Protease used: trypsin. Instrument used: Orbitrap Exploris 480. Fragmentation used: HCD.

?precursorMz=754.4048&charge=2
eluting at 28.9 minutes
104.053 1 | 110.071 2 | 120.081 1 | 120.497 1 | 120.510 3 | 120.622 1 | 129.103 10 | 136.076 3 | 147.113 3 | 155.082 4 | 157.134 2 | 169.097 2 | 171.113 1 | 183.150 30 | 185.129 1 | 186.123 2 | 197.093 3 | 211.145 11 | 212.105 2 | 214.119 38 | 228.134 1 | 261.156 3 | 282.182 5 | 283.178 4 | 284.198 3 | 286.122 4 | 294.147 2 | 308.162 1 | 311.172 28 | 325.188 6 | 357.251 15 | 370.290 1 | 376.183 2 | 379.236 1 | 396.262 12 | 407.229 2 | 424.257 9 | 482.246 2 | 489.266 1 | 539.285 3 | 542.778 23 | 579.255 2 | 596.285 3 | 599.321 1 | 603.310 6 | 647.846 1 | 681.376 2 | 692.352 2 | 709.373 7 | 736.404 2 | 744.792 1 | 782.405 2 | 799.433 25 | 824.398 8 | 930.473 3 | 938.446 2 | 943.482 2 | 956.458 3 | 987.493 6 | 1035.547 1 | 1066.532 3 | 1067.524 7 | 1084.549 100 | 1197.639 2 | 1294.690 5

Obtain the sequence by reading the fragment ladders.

The neutral mass of the precursor (m/z 754.4048, 2+) is 1506.795 Da.

y ions in order from the C-terminus, measured from water plus a proton (19.018):
y1 147.113: +128.095 = K
y2 261.156: +114.043 = N
y3 376.183: +115.027 = D
y4 489.266: +113.083 = L/I
y5 603.310: +114.044 = N
y7 799.433: +196.123 = a mass that would fit P + V
y8 930.473: +131.040 = M
y9 987.493: +57.020 = G
y10 1084.549: +97.056 = P
y11 1197.639: +113.090 = L/I
y12 1294.690: +97.051 = P
How far from the last y ion to MH+? 213.11 = a mass that would fit G + R, or N + V

b series, read from the N-terminus, beginning at a proton (1.007):
b2 214.119: +213.112 = a mass that would fit G + R, or N + V
b3 311.172: +97.053 = P
b4 424.257: +113.085 = L/I
b 709.373: +285.116 = a gap that this step does not resolve

These steps get as far as [gap 213.112]PLPGM[gap 196.123]NLDNK, leaving the gaps open. Mass does not tell L from I, so L stands for either.

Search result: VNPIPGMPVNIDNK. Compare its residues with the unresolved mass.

213.112: VN, 213.111 by calculation
196.123: PV, 196.121 by calculation
Its calculated mass is 1506.786 Da, and the precursor gives 1506.795.

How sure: confident
Ions assigned: immonium M 104.05; y1-H2O 129.10; y1 147.11; int. PG 155.08; int. PI-CO 183.15; a2 186.12; b2-NH3 197.09; int. PI 211.15; int. NP 212.11; b2 214.12; int. NI 228.13; y2 261.16; a3 283.18; int. PGM 286.12; b3-NH3 294.15; b3 311.17; int. NPI 325.19; y3 376.18; a4 396.26; b4-NH3 407.23; b4 424.26; int. PGMPV 482.25; y4 489.27; int. PVNID 539.29; y10²⁺ 542.78; int. PGMPVN 596.29; y11²⁺ 599.32; y5 603.31; y12²⁺ 647.85; a7 681.38; b7-NH3 692.35; b7 709.37; y7-NH3 782.41; y7 799.43; y8 930.47; y9 987.49; y10-H2O 1066.53; y10-NH3 1067.52; y10 1084.55; y11 1197.64; y12 1294.69